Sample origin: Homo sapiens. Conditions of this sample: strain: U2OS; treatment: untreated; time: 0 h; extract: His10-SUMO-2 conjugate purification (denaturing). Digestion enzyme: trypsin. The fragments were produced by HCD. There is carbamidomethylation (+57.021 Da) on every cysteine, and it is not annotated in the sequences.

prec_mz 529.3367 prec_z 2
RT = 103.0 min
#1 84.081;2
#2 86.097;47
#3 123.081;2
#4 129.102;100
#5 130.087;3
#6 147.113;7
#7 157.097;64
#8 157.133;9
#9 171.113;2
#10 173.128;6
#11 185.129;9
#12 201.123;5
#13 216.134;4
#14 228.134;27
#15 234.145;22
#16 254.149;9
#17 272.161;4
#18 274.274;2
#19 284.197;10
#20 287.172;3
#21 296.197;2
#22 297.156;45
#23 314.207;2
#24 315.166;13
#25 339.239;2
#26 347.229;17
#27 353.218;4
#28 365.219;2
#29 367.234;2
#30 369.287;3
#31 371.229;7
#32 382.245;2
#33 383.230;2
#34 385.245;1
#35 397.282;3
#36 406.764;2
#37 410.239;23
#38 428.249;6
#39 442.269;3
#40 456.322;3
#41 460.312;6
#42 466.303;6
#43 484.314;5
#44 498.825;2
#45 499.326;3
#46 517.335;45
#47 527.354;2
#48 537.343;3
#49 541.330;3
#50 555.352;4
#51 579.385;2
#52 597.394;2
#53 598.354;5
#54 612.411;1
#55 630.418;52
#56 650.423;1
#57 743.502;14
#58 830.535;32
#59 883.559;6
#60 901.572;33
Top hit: (+43.01)-IASLLGLLSK
Confidence: 0.99
Next best: none close
Chemical formula: C48H88N12O14 | Precursor error: +4.3 ppm | Bond coverage: 9 of 9 | Source protein: Integrator complex subunit 4 (INTS4, Q96HW7) | Species: Homo sapiens | Order taken from the database: none
Peak assignments:
* 147.11 = y1
* 234.15 = y2
* 347.23 = y3
* 460.31 = y4
* 517.34 = y5
* 630.42 = y6
* 743.50 = y7
* 830.54 = y8
* 901.57 = y9
* 157.10 = b1
* 228.13 = b2
* 315.17 = b3
* 428.25 = b4
* 541.33 = b5
* 598.35 = b6
* 130.09 = y1-NH3
* 216.13 = y2-H2O
* 499.33 = y5-H2O
* 612.41 = y6-H2O
* 406.76 = y8-H2O(2+)
* 883.56 = y9-H2O
* 297.16 = b3-H2O
* 410.24 = b4-H2O
* 129.10 = a1
* 287.17 = a3
* 171.11 = int. LG
* 173.13 = int. SL-CO
* 201.12 = int. SL
* 254.15 = int. ASL-H2O
* 272.16 = int. ASL
* 284.20 = int. LLG
* 296.20 = int. SLL-H2O
* 314.21 = int. SLL
* 371.23 = int. SLLG
* 385.25 = int. ASLL
* 397.28 = int. LLGL
* 84.08 = imm(K-NH3)
* 86.10 = imm(L/I)